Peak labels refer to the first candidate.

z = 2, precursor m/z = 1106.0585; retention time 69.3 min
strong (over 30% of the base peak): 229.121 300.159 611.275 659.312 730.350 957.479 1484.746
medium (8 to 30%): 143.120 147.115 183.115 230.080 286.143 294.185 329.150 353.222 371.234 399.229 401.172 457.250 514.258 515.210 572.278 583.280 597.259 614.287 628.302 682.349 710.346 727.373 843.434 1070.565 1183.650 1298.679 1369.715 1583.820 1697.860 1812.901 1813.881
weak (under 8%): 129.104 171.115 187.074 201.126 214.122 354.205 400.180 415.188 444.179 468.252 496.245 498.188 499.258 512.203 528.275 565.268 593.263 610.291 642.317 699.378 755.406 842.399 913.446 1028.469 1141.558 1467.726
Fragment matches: 147.115 y1, 294.185 y2, 457.250 y3, 572.278 y4, 659.312 y5, 730.350 y6, 843.434 y7, 957.479 y8, 1070.565 y9, 1183.650 y10, 1298.679 y11, 1369.715 y12, 1484.746 y13, 1583.820 y14, 1697.860 y15, 1812.901 y16, 229.121 b2, 300.159 b3, 399.229 b4, 514.258 b5, 628.302 b6, 727.373 b7, 842.399 b8, 913.446 b9, 1028.469 b10, 1141.558 b11, 129.104 y1-H2O, 1467.726 y13-NH3, 496.245 b5-H2O, 610.291 b6-H2O, 611.275 b6-NH3, 710.346 b7-NH3, 201.126 a2, 371.234 a4, 699.378 a7, 143.120 int(AV-CO), 171.115 int(AV), 187.074 int(DA), 214.122 int(NV), 230.080 int(DN), 286.143 int(DAV), 329.150 int(VDN), 401.172 int(DAVD), 415.188 int(DADL), 444.179 int(DNVD)
What it could be:
1. IDAVDNVDADLLNIASDYFK | 0.99
Chemical formula: C98H151N23O35
Theoretical neutral mass: 2210.0743 Da
Error: +12.7 ppm
Matched intensity: 85%
Bonds covered: 18 of 19
Protein match: dextransucrase (KIJ07_01180, A0ABS7V231)
Protein positions: 520-539
Stretches of unproven order: I1-D2

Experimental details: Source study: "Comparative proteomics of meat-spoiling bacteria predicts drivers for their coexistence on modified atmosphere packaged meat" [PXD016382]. The digestion used trypsin. Fragmentation by HCD; spectra measured on Q Exactive HF-X.